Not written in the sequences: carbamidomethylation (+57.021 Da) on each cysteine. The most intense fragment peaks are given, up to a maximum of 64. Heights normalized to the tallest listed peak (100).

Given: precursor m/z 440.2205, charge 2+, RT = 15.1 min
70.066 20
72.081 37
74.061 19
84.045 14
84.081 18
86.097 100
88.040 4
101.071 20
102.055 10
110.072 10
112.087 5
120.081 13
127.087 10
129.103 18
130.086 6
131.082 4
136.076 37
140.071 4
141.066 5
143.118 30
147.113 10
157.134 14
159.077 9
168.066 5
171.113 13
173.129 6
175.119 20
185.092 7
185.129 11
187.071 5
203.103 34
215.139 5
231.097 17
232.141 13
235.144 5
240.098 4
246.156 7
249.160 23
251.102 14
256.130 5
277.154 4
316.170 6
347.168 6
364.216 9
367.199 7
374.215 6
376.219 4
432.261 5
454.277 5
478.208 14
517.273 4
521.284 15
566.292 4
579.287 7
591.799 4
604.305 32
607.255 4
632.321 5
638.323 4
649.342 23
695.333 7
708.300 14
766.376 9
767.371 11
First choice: TEQFQAR 98%
Mods: none
Calculated monoisotopic mass: 878.4246 Da
Precursor error: +2.1 ppm
Share of listed intensity explained: 25%
From protein: ESF1 homolog (ESF1, Q9H501)
Measured neutral mass: 878.426 Da
Ions assigned: 175.119 is y1, 246.156 is y2, 374.215 is y3, 521.284 is y4, 649.342 is y5, 231.097 is b2, 632.321 is y5-NH3, 74.061 is a1, 203.103 is a2, 84.045 is immonium E-H2O, 101.071 is immonium Q, 102.055 is immonium E, 112.087 is immonium R-NH3, 120.081 is immonium F

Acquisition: This one is from Homo sapiens. The sample: treatment: bait: biotinylated LINC00955 RNA probe. Protease for the digest: trypsin. Fragment spectra were generated by HCD and measured on Q Exactive HF.